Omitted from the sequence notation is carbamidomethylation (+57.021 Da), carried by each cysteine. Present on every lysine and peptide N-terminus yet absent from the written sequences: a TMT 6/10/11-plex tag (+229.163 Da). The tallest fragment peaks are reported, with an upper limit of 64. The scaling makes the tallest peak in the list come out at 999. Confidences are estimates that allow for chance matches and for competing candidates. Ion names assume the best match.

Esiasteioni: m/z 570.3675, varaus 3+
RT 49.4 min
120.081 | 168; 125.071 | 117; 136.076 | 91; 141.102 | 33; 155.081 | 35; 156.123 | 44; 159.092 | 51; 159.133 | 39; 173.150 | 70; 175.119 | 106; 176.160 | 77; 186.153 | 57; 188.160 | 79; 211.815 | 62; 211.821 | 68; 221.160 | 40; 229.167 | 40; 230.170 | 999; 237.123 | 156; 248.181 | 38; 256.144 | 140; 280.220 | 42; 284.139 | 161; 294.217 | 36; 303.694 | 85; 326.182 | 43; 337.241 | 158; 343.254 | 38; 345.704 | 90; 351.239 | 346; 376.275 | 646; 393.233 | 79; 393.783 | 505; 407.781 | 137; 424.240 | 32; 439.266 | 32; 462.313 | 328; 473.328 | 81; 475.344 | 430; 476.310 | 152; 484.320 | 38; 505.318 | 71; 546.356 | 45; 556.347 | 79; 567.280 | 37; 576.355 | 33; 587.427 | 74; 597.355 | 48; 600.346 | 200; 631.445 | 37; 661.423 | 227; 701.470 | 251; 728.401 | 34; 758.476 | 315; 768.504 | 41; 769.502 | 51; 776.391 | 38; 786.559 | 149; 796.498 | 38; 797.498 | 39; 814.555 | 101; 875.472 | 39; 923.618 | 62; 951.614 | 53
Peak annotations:
  376.275 y1 +K
  475.344 y2 +V
  661.423 y3 +W
  758.476 y4 +P
  587.427 b1 +K
  294.217 b1 2+
  701.470 b2 +N
  351.239 b2 2+
  814.555 b3 +I
  407.781 b3 2+
  951.614 b4 +H
  476.310 b4 2+
  786.559 a3
  923.618 a4
  159.092 imm. W
  230.170 intact tag
Top candidate: KNIHPWVK
Posterior probability: 0.99
Elemental formula: C73[13C]12H136N17[15N]3O16
Theoretical neutral mass: 1708.0757 Da
Mass error: +2.9 ppm
Explained intensity: 50%
Bonds covered: 7 of 7
Protein's organism: Mus musculus
Measured neutral mass: 1708.081 Da
Order not shown by the fragments: none

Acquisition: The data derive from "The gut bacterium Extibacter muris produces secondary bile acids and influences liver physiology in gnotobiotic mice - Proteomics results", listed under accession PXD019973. The sample was obtained from Mus musculus. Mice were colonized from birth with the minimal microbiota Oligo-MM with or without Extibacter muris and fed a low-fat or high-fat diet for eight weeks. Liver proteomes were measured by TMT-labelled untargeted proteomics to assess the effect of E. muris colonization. The sample: material: liver. Proteins were digested with trypsin. Measured on Q Exactive HF.